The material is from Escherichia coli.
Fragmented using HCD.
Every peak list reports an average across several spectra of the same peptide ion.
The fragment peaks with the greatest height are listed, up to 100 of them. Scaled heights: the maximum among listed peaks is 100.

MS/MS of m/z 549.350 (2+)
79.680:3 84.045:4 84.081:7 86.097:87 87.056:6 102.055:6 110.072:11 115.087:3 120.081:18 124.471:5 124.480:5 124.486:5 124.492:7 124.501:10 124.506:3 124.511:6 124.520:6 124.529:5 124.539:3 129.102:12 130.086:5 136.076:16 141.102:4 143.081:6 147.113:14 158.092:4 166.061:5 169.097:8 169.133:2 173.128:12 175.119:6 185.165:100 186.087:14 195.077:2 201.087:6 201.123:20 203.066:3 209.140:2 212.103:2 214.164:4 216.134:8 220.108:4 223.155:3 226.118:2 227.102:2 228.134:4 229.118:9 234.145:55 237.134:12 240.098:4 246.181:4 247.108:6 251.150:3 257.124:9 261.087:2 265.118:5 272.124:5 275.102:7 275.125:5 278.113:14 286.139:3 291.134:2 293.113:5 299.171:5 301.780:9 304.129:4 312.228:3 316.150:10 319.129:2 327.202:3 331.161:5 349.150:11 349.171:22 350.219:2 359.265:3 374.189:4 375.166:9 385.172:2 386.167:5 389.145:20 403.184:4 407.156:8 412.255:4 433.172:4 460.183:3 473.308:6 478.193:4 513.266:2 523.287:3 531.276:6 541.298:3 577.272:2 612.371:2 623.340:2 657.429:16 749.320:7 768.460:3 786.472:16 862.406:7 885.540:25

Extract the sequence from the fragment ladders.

With a charge of 2+, the precursor at m/z 549.350 amounts to 1096.685 Da as a neutral molecule.

y series from the C-terminal end, starting value H2O + H+ (19.018):
y1 147.113: +128.095 = K
y2 246.181: +99.068 = V
y3 359.265: +113.084 = L/I
y4 473.308: +114.043 = N
y6 657.429: +184.121 = possibly A + L/I (order not shown)
y7 786.472: +129.043 = E
y8 885.540: +99.068 = V
From the last y ion to the whole peptide (MH+): 212.15 = possibly L/I + V (order not shown)

Result: (212.15 Da)VE(184.121 Da)NLVK, incomplete where a mass is shown. Mass does not tell L from I, so L stands for either.

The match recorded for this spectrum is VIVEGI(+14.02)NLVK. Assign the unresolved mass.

- VI: calculated 212.152, observed 212.15
- GI(+14.02): calculated 184.121, observed 184.121
Its calculated mass is 1096.686 Da, and the precursor gives 1096.685.

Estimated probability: 99%
Annotation:
| m/z | ion |
|---|---|
| 84.05 | Imm-E-H2O |
| 84.08 | Imm-K-NH3 |
| 86.10 | Imm-L/I |
| 87.06 | Imm-N |
| 102.06 | Imm-E |
| 129.10 | y1-H2O |
| 130.09 | y1-NH3 |
| 147.11 | y1 |
| 185.17 | a2 |
| 246.18 | y2 |
| 286.14 | int VEG |
| 299.17 | int GI(+14.02)N |
| 312.23 | b3 |
| 327.20 | int NLV |
| 359.27 | y3 |
| 412.26 | int GI(+14.02)NL |
| 473.31 | y4 |
| 657.43 | y6 |
| 768.46 | y7-H2O |
| 786.47 | y7 |
| 885.54 | y8 |